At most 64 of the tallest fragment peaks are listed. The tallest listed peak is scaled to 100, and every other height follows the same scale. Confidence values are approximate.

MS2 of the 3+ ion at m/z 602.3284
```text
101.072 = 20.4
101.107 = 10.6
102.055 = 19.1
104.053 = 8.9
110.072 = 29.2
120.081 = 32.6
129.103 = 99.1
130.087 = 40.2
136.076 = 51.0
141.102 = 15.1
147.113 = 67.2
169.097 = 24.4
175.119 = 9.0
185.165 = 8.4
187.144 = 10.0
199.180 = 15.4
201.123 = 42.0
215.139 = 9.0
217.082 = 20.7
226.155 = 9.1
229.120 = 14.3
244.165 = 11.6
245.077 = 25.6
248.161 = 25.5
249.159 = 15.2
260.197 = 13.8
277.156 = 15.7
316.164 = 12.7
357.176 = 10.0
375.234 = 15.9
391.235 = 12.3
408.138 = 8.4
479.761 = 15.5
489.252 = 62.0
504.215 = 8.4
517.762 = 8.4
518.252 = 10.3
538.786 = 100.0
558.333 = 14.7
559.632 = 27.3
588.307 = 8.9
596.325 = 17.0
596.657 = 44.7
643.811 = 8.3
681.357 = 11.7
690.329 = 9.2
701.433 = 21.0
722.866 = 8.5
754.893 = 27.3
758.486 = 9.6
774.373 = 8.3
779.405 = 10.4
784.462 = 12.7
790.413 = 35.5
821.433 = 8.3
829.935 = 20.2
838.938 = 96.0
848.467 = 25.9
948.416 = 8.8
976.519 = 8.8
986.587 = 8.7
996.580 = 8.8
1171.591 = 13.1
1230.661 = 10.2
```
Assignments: 129.10 is y1-H2O | 838.94 is y14++ | 147.11 is y1 | 596.66 is precursor-NH3+++ | 130.09 is y1-NH3 | 790.41 is y13++ | 120.08 is imm(F) | 754.89 is y12++ | 248.16 is y2 | 101.07 is imm(Q) | 829.94 is b14++ | 102.06 is imm(E) | 596.33 is precursor-H2O+++ | 558.33 is y9++ | 316.16 is internal-PAF | 681.36 is y11++ | 101.11 is a1 | 779.41 is b13++ | 1230.66 is y10 | 357.18 is internal-EVQ | 758.49 is y6 | 690.33 is b6 | 226.16 is b2 | 104.05 is imm(M) | 948.42 is b8 | 986.59 is y8 | 722.87 is b12++
Match: KPAFMDEEVQRILTK
Estimated probability: 99%
Modifications: none
Theoretical neutral mass: 1803.9553 Da
Precursor mass error: +4.5 ppm
Intensity explained: 49%
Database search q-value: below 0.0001
Source protein: Small ribosomal subunit protein mS22 (Mrps22, Q9CXW2)
Neutral mass: 1803.963 Da
Order not shown by the fragments: Q10-I12

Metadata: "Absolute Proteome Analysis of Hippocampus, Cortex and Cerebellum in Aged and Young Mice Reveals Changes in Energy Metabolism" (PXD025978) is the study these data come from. Organism(s): Mus musculus. The sample: strain: C57BL/10J; extract: SDS lysate, MED FASP LysC and trypsin digest. Digestion of the proteins employed trypsin. Instrument: Q Exactive HF; fragmentation: HCD.